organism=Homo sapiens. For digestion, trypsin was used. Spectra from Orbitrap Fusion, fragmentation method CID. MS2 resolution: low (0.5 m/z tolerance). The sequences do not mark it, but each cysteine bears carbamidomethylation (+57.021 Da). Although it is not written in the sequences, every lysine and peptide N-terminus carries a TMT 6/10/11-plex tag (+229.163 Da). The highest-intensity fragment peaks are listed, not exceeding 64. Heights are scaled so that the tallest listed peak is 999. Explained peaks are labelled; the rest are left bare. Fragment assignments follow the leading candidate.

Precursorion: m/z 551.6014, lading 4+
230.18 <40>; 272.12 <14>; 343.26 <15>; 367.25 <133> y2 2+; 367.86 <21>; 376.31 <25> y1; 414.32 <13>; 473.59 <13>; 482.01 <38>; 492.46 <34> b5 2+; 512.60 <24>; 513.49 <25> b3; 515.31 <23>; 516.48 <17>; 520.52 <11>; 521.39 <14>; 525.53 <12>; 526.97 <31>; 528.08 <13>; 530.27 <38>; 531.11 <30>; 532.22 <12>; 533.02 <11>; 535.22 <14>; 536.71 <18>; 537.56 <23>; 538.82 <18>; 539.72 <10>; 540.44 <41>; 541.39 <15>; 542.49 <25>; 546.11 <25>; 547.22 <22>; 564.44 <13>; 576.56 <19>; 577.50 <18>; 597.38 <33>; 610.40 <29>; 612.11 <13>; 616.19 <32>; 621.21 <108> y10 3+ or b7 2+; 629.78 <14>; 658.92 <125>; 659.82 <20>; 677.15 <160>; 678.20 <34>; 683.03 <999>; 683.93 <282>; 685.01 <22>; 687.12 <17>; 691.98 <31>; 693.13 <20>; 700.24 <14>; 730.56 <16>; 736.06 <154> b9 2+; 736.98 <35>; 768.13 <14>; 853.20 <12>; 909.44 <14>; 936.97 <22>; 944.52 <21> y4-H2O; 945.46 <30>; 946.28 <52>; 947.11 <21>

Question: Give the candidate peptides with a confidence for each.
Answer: LAVLKEENDKK [99%]

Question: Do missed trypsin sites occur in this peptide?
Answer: Yes; the enzyme missed 2, after K5 and K10.

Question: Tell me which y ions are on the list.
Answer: y1 and y2.

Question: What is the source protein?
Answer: Tyrosine-protein kinase BAZ1B (BAZ1B, Q9UIG0), residues 781 to 791.

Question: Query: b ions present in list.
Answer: b3, b5 and b9.